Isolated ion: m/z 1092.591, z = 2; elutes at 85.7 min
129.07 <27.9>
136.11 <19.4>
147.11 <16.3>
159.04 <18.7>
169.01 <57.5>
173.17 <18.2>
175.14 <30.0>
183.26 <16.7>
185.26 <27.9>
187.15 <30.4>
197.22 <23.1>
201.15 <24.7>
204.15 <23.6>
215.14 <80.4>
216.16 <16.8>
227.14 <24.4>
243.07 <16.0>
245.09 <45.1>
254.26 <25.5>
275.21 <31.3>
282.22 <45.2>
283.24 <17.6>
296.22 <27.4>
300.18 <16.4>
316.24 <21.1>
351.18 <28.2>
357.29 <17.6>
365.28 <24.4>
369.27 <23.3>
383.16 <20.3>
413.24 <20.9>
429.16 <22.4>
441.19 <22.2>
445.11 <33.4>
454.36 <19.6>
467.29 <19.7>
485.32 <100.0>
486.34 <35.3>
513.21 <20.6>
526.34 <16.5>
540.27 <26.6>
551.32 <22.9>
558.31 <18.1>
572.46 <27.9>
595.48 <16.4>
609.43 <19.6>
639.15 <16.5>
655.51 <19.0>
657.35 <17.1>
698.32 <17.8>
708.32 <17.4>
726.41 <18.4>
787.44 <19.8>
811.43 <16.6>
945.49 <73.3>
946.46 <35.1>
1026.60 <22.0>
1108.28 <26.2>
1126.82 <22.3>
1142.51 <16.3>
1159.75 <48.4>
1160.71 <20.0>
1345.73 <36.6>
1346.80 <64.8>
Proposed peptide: ITVDEPAISVTIGTNTSPLAGK (confident, 99%)
Mods: none; Calculated monoisotopic mass: 2183.1685 Da; Measured neutral mass: 2183.167 Da; Order taken from the database: I1-T2, V3-D4, P6-A7, S9-V10, T11-I12, G13-T14, N15-T16, P18-L19
Assigned peaks: 147.11 y1, 204.15 y2, 275.21 y3, 485.32 y5, 572.46 y6, 787.44 y8, 945.49 y10, 1159.75 y12, 1345.73 y14, 215.14 b2, 429.16 b4, 558.31 b5, 726.41 b7, 129.07 y1-H2O, 467.29 y5-H2O, 197.22 b2-H2O, 296.22 b3-H2O, 540.27 b5-H2O, 708.32 b7-H2O, 187.15 a2, 698.32 a7, 811.43 a8, 486.34 y5 13C, 946.46 y10 13C, 1160.71 y12 13C

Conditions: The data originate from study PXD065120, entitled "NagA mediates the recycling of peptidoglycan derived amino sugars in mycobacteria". Taxon: Mycolicibacterium smegmatis. The sample: material: whole cells; medium: Middlebrook 7H9; time: mid-exponential phase (OD600 0.8); genotype: wild type. The sample was digested using trypsin. Instrument: Orbitrap Fusion. Fragments were measured at unit resolution, so match them within 0.5 m/z.